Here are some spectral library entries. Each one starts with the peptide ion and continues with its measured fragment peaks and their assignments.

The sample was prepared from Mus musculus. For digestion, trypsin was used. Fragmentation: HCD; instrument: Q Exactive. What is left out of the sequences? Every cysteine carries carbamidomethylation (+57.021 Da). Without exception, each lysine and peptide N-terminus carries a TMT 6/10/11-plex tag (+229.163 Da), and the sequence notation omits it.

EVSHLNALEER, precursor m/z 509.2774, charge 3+
102.055	3	immonium E
110.072	100	immonium H
111.056	3	?
111.069	1	?
112.087	4	immonium R-NH3
114.092	2	?
115.087	2	?
116.071	5	?
120.081	1	?
142.087	1	?
154.061	1	?
157.109	2	y1-H2O
157.118	1	?
157.134	2	internal AL-CO
158.093	10	y1-NH3
158.118	5	?
159.113	1	?
163.098	2	?
175.119	30	y1
179.093	4	?
183.113	2	?
184.133	1	?
185.129	2	internal AL
186.088	2	internal NA
188.128	3	?
197.104	3	?
202.108	2	?
211.108	1	?
215.139	1	internal LE-CO
223.155	1	internal HL-CO
226.119	3	?
227.103	1	?
228.135	4	internal LN
230.171	14	cleaved tag
241.082	2	internal EE-H2O
243.134	3	internal LE
248.181	1	?
251.150	1	internal HL
254.150	2	?
259.093	2	internal EE
269.124	4	?
282.145	2	?
286.152	2	y2-H2O
287.135	5	y2-NH3
290.160	1	?
299.172	5	internal LNA
304.162	24	y2
318.687	7	?
322.188	2	?
327.692	27	?
331.218	6	a1
332.685	9	b4-H2O²⁺
341.690	20	b4²⁺
359.213	24	b1
367.233	2	?
373.748	1	?
376.276	4	?
380.156	1	?
384.234	1	?
388.895	1	?
398.168	3	?
398.232	4	b5²⁺
409.740	3	?
413.196	2	?
415.194	2	y3-H2O
416.178	1	y3-NH3
430.287	6	a2
432.743	1	?
433.205	6	y3
441.257	1	?
446.248	1	b6-H2O²⁺
455.254	12	b6²⁺
458.282	25	b2
484.267	7	?
490.773	5	b7²⁺
496.273	2	?
501.325	2	?
504.277	1	?
505.320	1	?
515.302	4	?
517.319	8	a3
527.303	22	b3-H2O
529.262	1	y4-NH3
544.333	2	?
545.314	60	b3
546.287	3	y4
617.326	11	y5
633.319	1	?
636.367	1	?
654.377	7	a4
664.362	5	b4-H2O
682.372	12	b4
714.342	8	y6-NH3
731.369	20	y6
743.338	2	?
827.428	2	y7-NH3
844.453	8	y7
859.490	1	?
860.488	1	?
861.499	2	?
Assignment confidence: high, 99%

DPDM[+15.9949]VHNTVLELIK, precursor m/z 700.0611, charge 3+
110.072	100	immonium H
166.062	2	?
176.160	2	?
198.088	2	internal NT-H2O
207.088	4	?
209.140	4	?
215.139	3	internal LE-CO
216.098	4	internal NT
224.115	3	internal HN-CO
230.171	40	cleaved tag
234.099	4	?
235.083	3	?
243.134	7	internal LE
248.181	4	?
252.109	21	internal HN
253.094	2	?
269.162	2	?
273.213	8	?
291.120	3	?
296.125	3	?
297.156	3	?
317.136	6	?
317.203	2	a1
320.661	3	?
335.146	4	?
345.198	60	b1
352.660	5	?
356.219	3	internal LEL
360.122	3	internal PDM[+15.9949]
376.276	78	y1
424.727	8	?
434.217	3	?
438.725	17	?
441.266	2	?
442.251	2	b2
447.723	3	?
456.727	14	?
459.278	3	?
461.720	2	b6-H2O²⁺
470.724	16	b6²⁺
473.238	3	?
481.750	3	?
485.293	3	?
489.361	43	y2
495.747	26	?
505.234	4	?
513.749	6	?
514.250	6	?
518.740	3	b7-H2O²⁺
523.266	2	?
523.771	3	?
524.256	8	?
527.746	21	b7²⁺
529.284	5	a3
532.773	3	?
537.265	20	?
546.270	11	?
555.267	2	?
555.768	2	?
556.255	4	?
556.757	5	?
557.278	50	b3
560.258	3	?
564.277	3	?
569.264	18	b8-H2O²⁺
572.800	4	?
573.296	6	?
573.793	7	?
578.270	11	b8²⁺
586.801	4	?
587.299	6	?
592.294	2	?
595.805	3	?
596.305	3	?
602.445	30	y3
604.799	4	?
605.298	4	?
605.794	4	?
614.308	2	?
618.800	4	b9-H2O²⁺
619.297	4	b9-H2O²⁺ isotope
627.807	2	b9²⁺
628.304	2	b9²⁺ isotope
640.315	29	b4-CH4SO
685.371	2	?
704.313	24	b4
708.359	2	?
711.388	13	?
713.474	7	y4-H2O
731.487	26	y4
739.383	35	b5-CH4SO
775.387	11	a5
785.374	2	b5-H2O
803.382	23	b5
844.572	27	y5
876.443	5	b6-CH4SO
940.442	2	b6
943.640	7	y6
1044.688	6	y7
1158.728	3	y8
Assignment confidence: high, 99%

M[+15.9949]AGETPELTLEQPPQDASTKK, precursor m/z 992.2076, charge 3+
101.072	6	immonium Q
173.150	3	?
176.160	6	?
187.145	17	internal LT-CO
188.160	8	?
197.129	8	internal LT-H2O
199.108	11	internal TP
215.139	15	internal LT
226.119	7	internal QP
227.103	32	internal PE
230.171	71	cleaved tag
240.098	10	internal EQ-H2O
243.134	8	internal EL
258.109	4	internal EQ
285.212	6	?
310.214	2	?
313.208	8	?
316.218	5	?
323.173	4	internal QPP
328.150	4	internal ETP
340.187	15	internal PEL
341.146	6	internal PQD
344.214	9	?
356.250	4	?
376.277	30	y1
377.205	8	b1
384.245	6	b2-CH4SO
407.703	5	?
413.237	5	?
423.224	31	?
433.298	5	?
438.199	15	internal PPQD
440.225	3	?
441.235	7	internal TPEL
441.267	5	b3-CH4SO
448.244	5	b2
458.290	10	?
461.310	6	y4²⁺
472.224	5	?
481.233	3	?
496.329	5	?
496.830	62	y5²⁺
537.772	4	?
542.315	6	?
547.291	9	?
556.297	7	?
562.377	3	?
570.312	26	b4-CH4SO
579.290	9	?
588.295	6	?
609.860	6	y7-NH3²⁺
618.369	4	y7²⁺
621.837	3	?
627.331	7	?
634.307	23	b4
643.360	10	?
653.350	8	?
666.899	41	y8²⁺
671.357	46	b5-CH4SO
691.327	4	?
706.419	6	y9-H2O²⁺
706.917	7	y9-NH3²⁺
714.924	6	?
715.425	100	y9²⁺
717.344	7	b5-H2O
733.536	7	y2
735.356	51	b5
770.449	5	y10-H2O²⁺
770.945	12	y10-NH3²⁺
834.588	9	y3
835.523	4	?
837.536	4	?
869.459	3	?
897.451	26	b7-CH4SO
905.973	2	?
906.477	14	?
921.614	11	y4
961.453	26	b7
966.194	4	?
971.207	10	?
971.878	2	?
987.201	2	?
1010.536	14	b8-CH4SO
1067.566	4	?
1074.533	7	b8
1075.539	7	b8 isotope
1093.574	9	?
1107.682	10	y6
1111.578	9	b9-CH4SO
1157.569	7	b9-H2O
1175.574	4	b9
1235.732	5	y7
1272.713	7	?
1273.722	10	?
1332.790	22	y8
1353.708	7	b11-CH4SO
1417.710	4	b11
1429.844	38	y9
1481.768	5	b12-CH4SO
1540.870	5	y10-NH3
Assignment confidence: high, 99%